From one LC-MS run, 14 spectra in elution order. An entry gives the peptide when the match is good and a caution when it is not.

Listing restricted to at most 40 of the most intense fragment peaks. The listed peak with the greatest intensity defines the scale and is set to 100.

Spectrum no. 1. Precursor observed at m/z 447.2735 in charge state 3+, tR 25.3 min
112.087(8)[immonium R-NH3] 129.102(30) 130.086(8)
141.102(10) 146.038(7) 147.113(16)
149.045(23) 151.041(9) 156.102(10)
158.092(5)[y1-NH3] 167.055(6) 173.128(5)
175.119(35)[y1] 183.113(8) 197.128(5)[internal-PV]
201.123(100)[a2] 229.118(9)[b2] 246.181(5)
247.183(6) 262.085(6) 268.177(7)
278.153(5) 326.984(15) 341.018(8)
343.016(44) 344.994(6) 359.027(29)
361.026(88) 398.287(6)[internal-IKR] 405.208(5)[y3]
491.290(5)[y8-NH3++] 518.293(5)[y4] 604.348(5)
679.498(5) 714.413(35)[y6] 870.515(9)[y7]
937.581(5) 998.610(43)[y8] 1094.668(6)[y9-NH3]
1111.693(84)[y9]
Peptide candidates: {"DIIKRPVITER": 0.99}

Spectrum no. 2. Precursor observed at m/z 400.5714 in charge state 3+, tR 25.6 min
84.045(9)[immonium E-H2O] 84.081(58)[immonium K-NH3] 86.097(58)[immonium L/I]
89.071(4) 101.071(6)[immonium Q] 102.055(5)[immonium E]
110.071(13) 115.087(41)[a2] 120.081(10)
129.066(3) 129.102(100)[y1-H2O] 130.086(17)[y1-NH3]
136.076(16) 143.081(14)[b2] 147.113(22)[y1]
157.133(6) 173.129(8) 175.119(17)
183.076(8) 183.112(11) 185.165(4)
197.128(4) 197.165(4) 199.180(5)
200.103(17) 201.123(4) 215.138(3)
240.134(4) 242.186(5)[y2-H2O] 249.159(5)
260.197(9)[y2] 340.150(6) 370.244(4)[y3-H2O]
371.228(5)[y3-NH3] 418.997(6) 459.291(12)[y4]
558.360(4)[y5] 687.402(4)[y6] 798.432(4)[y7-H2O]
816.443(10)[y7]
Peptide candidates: {"AALKEEVAQLK": 0.99}

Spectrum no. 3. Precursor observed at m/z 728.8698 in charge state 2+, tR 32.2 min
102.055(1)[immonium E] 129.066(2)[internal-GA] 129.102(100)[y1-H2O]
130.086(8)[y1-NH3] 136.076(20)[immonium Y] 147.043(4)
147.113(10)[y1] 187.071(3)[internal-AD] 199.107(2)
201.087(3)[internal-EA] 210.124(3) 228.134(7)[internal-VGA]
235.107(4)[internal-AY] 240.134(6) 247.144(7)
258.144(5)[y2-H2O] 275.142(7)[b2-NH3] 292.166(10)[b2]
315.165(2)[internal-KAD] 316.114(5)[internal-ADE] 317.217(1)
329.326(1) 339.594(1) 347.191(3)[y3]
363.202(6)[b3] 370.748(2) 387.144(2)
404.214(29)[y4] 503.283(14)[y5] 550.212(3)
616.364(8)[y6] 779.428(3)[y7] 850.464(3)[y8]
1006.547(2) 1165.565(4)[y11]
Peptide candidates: {"YKADEAYLVGAEK": 0.99}

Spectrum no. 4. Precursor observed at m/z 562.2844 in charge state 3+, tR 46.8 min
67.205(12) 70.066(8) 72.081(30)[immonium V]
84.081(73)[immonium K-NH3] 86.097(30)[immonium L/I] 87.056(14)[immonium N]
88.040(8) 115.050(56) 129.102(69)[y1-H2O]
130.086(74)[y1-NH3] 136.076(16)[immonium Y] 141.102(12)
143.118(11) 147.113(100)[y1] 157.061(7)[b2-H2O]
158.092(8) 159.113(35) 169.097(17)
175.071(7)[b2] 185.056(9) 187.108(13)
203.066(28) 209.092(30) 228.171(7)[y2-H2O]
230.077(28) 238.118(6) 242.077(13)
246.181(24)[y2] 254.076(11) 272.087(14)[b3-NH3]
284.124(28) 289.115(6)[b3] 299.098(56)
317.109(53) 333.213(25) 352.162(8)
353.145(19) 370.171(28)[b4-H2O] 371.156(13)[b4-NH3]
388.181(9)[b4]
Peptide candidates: {"SSNVTEGSSSNIYIVK": 0.90}

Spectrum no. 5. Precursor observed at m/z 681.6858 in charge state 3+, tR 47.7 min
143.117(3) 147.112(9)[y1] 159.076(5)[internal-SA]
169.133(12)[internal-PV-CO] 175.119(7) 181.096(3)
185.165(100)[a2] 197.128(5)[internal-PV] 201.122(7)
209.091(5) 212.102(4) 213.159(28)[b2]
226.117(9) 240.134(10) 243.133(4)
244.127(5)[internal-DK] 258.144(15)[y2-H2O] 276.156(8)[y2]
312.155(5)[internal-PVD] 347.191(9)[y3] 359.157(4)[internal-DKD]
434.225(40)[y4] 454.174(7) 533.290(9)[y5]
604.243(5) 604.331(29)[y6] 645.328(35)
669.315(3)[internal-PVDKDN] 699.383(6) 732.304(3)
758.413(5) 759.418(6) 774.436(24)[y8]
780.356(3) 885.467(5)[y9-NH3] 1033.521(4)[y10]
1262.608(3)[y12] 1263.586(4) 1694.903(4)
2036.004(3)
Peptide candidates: {"LVEPVDKDNMQGIAVSAEK": 0.99}

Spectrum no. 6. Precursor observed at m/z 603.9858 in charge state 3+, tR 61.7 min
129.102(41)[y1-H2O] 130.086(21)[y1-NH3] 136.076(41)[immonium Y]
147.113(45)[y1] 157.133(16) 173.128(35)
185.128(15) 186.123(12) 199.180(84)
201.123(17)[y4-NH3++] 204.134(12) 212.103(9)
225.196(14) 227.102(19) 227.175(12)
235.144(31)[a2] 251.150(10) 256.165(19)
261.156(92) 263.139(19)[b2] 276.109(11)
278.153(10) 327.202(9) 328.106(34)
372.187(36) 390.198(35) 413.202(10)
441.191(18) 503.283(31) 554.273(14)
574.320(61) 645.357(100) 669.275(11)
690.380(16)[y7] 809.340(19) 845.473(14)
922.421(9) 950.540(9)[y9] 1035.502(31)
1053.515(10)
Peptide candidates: {"VYVASNPEFLSQGTAVK": 0.90}

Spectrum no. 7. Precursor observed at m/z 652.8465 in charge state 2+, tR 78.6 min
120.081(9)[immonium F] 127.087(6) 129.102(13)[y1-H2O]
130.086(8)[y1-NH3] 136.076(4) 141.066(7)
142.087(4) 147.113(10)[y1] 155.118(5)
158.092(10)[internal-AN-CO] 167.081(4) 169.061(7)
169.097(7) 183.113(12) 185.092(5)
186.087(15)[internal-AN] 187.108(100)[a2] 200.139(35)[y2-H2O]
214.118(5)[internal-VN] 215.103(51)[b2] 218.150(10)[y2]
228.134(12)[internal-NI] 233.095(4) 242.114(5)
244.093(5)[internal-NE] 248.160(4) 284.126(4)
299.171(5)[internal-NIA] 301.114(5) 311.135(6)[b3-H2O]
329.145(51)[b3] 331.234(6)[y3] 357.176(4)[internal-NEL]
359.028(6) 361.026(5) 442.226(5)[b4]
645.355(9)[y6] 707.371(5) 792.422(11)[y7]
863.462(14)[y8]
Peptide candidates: {"DVNIAFANELAK": 0.90}

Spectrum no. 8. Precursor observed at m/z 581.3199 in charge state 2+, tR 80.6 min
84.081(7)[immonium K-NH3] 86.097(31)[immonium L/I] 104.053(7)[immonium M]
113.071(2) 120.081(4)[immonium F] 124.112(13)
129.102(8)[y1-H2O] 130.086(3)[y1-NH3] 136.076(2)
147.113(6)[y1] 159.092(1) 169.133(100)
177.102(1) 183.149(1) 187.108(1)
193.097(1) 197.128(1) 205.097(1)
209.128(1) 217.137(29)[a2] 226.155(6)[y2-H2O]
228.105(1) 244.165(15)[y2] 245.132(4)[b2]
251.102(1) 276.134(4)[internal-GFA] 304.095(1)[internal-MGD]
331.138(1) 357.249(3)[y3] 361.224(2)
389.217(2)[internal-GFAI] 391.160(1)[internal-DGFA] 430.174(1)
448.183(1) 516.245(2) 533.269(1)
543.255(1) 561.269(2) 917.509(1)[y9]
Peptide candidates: {"LMGDGFAIIPK": 0.90}

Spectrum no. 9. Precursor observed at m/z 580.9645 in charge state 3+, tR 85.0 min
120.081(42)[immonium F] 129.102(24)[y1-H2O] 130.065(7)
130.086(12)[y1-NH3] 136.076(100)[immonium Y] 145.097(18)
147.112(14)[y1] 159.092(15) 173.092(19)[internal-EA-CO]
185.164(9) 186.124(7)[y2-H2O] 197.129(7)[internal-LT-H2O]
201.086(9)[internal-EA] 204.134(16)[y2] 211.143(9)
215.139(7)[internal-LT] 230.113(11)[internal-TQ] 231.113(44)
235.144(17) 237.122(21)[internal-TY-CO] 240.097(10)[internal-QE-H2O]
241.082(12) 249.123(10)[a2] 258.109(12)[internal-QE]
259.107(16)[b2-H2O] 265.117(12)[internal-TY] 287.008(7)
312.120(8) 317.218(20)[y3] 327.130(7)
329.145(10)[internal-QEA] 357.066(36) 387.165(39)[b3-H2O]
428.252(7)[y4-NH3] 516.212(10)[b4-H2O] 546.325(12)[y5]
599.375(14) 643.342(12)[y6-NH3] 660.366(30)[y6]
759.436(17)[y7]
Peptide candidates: {"EFQEALTYVNTQLGK": 0.90}

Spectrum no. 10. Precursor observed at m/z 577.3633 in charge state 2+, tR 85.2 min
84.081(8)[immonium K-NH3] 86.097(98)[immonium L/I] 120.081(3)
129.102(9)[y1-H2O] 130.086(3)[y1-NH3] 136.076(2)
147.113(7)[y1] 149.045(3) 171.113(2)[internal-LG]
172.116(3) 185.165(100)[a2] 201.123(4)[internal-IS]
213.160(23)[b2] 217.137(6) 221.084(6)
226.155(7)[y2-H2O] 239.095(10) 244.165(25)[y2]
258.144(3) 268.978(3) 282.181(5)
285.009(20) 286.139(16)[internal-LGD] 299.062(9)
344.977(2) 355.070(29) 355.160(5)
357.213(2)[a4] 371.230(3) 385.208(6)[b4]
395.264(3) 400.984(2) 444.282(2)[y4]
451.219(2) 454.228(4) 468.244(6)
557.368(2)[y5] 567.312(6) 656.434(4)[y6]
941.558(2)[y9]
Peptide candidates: {"VLGDIVISIPK": 0.99}

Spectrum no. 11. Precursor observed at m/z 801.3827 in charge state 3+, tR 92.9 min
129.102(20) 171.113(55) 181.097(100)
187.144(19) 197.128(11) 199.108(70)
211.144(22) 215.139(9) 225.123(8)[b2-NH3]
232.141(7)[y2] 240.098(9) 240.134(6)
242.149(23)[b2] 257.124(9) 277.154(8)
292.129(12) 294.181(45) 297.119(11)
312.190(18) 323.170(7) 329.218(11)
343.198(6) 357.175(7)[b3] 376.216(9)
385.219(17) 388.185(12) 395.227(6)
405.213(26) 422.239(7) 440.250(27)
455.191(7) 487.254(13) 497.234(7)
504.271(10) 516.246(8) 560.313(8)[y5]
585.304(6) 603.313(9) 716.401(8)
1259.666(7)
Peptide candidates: {"QLDDSANVLEDTDNQIASQIRG": 0.60}

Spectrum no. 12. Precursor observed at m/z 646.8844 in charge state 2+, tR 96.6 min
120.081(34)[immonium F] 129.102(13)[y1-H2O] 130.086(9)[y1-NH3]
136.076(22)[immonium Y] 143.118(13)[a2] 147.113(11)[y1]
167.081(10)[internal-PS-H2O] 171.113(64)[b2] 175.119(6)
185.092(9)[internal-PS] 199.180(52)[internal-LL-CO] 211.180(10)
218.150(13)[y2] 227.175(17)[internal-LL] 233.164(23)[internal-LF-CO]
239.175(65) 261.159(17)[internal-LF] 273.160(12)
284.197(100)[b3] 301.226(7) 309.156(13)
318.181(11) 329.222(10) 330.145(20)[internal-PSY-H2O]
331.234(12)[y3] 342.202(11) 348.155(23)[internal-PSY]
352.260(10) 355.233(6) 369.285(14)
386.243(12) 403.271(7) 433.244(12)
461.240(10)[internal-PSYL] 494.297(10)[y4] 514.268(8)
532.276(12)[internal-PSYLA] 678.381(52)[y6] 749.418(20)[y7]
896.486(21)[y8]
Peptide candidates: {"IGLLFAPSYLAK": 0.99}

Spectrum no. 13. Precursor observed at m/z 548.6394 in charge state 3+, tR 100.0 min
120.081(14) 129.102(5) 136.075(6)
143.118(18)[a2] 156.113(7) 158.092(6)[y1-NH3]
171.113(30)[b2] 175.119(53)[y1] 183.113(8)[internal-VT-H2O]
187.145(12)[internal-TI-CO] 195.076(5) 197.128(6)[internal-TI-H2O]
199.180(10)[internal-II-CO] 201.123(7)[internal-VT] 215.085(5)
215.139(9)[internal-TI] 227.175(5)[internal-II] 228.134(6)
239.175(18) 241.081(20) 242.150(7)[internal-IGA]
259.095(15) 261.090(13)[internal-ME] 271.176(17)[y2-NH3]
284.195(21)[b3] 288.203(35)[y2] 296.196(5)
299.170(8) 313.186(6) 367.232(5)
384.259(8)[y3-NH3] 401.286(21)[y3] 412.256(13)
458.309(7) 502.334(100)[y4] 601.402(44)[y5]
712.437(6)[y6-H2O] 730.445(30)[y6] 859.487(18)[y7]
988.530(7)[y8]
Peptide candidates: {"VAIIGAMEEEVTILR": 0.99}

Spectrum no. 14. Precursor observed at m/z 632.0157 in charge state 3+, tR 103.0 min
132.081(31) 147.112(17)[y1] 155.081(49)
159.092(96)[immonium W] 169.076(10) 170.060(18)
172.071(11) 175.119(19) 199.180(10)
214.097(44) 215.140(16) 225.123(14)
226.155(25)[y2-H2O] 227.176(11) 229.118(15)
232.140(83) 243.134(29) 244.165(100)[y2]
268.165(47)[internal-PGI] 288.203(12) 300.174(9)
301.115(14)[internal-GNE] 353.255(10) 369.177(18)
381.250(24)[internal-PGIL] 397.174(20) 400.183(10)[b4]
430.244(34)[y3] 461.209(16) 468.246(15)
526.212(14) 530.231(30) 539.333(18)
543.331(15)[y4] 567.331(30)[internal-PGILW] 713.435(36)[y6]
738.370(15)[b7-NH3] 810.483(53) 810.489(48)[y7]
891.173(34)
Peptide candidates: {"VGNELELLDTPGILWPK": 0.90}

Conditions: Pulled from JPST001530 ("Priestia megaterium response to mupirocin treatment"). The analysed material came from Priestia megaterium NBRC 15308 = ATCC 14581. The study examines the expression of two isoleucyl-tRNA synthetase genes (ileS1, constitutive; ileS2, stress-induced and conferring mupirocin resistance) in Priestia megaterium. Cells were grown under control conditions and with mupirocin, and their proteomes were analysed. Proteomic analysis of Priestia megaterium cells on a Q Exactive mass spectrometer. Sample details: strain: NBRC 15308 (ATCC 14581). Proteolysis: trypsin. What were the spectra measured on? Q Exactive.